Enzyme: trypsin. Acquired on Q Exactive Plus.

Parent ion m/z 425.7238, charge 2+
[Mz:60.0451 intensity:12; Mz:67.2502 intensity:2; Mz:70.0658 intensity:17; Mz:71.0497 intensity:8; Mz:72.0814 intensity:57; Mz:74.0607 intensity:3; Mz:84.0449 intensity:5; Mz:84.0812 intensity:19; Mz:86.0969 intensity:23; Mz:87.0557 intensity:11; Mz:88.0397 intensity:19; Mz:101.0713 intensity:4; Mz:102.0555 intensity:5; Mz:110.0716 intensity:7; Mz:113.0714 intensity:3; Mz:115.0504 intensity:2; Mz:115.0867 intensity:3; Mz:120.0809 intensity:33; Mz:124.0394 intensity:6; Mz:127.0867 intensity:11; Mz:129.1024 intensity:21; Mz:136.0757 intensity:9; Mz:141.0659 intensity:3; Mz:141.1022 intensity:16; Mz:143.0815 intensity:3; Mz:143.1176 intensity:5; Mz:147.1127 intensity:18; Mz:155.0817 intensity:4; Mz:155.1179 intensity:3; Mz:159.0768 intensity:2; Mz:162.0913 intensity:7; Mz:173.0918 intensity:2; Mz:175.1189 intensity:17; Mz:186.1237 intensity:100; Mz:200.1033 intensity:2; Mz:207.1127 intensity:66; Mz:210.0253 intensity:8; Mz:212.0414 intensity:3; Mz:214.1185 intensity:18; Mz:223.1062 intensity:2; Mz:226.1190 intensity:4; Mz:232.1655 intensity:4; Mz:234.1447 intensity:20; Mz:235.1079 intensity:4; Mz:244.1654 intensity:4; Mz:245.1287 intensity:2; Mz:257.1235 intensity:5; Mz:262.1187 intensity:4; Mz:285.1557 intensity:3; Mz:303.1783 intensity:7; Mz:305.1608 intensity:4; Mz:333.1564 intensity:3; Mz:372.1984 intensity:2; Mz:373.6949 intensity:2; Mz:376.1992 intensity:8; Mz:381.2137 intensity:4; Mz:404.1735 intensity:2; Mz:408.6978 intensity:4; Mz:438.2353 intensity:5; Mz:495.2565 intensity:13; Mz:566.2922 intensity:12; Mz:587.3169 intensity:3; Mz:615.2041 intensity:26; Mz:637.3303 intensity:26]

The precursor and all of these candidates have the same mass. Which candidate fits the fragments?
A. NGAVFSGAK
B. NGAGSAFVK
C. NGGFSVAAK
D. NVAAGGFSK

NVAAGGFSK, listed as D. For the b and y ions, the match counts are 1 for A, 1 for B, 1 for C and 9 for D.

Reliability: 0.99
Fragment matches: 186.1237 = a2; 207.1127 = FS-CO internal; 72.0814 = imm. V; 120.0809 = imm. F; 637.3303 = y7; 129.1024 = y1-H2O; 234.1447 = y2; 84.0812 = imm. K-NH3; 214.1185 = b2; 147.1127 = y1; 495.2565 = y5; 60.0451 = imm. S; 566.2922 = y6; 87.0557 = a1; 438.2353 = y4; 257.1235 = AAGG internal; 235.1079 = FS internal; 262.1187 = GGF internal; 381.2137 = y3; 333.1564 = AGGF internal; 115.0867 = AA-CO internal; 285.1557 = b3; 143.0815 = AA internal; 200.1033 = AAG internal; 115.0504 = GG internal